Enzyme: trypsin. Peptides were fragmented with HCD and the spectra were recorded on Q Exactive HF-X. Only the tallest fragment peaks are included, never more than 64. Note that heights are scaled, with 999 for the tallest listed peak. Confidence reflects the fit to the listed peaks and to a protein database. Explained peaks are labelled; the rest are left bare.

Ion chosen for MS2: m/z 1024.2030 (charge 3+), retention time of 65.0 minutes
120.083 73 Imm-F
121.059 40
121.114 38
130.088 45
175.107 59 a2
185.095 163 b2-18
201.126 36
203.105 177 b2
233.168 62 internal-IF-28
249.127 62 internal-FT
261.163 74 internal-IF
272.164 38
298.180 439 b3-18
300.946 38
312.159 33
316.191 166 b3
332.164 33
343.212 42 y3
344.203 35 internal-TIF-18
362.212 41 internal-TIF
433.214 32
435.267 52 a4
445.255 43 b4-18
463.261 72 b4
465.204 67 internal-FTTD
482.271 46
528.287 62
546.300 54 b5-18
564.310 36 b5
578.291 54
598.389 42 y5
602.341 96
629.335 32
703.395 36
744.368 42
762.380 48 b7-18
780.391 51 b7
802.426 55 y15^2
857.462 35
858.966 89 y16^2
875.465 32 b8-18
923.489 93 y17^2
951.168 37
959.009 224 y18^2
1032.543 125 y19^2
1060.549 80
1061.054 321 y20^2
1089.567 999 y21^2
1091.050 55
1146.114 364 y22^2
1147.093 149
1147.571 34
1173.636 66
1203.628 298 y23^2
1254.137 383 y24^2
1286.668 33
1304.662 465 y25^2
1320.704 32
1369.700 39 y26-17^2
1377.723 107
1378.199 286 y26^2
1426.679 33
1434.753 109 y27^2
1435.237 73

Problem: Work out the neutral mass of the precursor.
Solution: The calculation (m/z − 1.00728) × 3 returns 3069.587 Da.

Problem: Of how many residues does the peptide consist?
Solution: The peptide has 29 residues.

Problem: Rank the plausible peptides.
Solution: TTIFTTDLGGFAELNEAYSAALGEVRPAR, 99%

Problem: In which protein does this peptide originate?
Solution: Aminoacrylate/iminopropionate hydrolase/deaminase (ridA, A0A2X0S8T3, Brochothrix thermosphacta), residues 74 to 102 (other genes whose proteins hold it: 1).

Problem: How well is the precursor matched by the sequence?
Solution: The error is +15.1 ppm, given a calculated m/z of 1024.1875.